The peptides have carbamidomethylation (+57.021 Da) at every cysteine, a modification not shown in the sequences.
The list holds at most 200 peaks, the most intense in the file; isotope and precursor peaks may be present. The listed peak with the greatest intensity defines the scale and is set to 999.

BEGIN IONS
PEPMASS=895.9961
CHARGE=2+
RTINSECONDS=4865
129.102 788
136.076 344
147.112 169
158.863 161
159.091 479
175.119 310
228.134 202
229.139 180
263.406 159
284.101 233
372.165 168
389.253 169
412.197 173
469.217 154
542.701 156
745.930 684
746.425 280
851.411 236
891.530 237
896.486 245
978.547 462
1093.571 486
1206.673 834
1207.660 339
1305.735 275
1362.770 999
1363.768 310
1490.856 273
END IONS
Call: WNKGVLDSFLIEITR
Certainty: 0.99
Formula: C83H131N21O23 | Explained intensity: 64% | Bond coverage: 9 of 14 | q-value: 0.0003 | Protein's organism: Aspergillus brasiliensis
Fragment matches: 159.091 (immonium W), 175.119 (y1), 284.101 (b2-NH3), 389.253 (y3), 412.197 (b3-NH3), 469.217 (b4-NH3), 745.930 (y13++), 891.530 (y7), 978.547 (y8), 1093.571 (y9), 1206.673 (y10), 1305.735 (y11), 1362.770 (y12), 1363.768 (y12 iso1), 1490.856 (y13)

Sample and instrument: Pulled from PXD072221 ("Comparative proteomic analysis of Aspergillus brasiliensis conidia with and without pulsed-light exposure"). Material from Aspergillus brasiliensis CBS 101740 was analysed. Recorded for this sample: strain: CBS 101740; material: conidia; treatment: untreated control; dose: 0 J/cm2. The proteins were cleaved with trypsin. The experiment used Q Exactive HF as its mass spectrometer.